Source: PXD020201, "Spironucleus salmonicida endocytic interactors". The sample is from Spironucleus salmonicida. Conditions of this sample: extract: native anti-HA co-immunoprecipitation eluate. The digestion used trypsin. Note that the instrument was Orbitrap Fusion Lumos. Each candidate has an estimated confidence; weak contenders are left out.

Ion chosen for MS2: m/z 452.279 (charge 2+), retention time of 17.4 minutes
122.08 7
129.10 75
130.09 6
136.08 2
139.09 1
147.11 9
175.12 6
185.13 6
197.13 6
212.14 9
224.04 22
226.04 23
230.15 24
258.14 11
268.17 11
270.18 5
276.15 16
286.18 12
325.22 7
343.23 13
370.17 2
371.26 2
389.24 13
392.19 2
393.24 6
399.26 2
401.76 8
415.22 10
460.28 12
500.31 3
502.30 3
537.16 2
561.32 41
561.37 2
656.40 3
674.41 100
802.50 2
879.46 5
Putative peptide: TKITALEK, probability 99%
Modifications: none | Elemental formula: C40H74N10O13 | Intensity explained: 81% | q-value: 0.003 | Protein match: Uncharacterized protein (SS50377_12046, V6LTE7) | Taxon: Spironucleus salmonicida
Peak labels:
122.08 7 ?
129.10 75 y1-H2O
130.09 6 y1-NH3
136.08 2 ?
139.09 1 ?
147.11 9 y1
175.12 6 ?
185.13 6 internal-AL
197.13 6 ?
212.14 9 b2-H2O
224.04 22 ?
226.04 23 ?
230.15 24 b2
258.14 11 y2-H2O
268.17 11 internal-ITA-H2O
270.18 5 ?
276.15 16 y2
286.18 12 internal-ITA
325.22 7 b3-H2O
343.23 13 b3
370.17 2 ?
371.26 2 ?
389.24 13 y3
392.19 2 ?
393.24 6 y7-NH3^2
399.26 2 internal-ITAL
401.76 8 y7^2
415.22 10 internal-TALE
460.28 12 y4
500.31 3 ?
502.30 3 ?
537.16 2 ?
561.32 41 y5
561.37 2 ?
656.40 3 y6-H2O
674.41 100 y6
802.50 2 y7
879.46 5 ?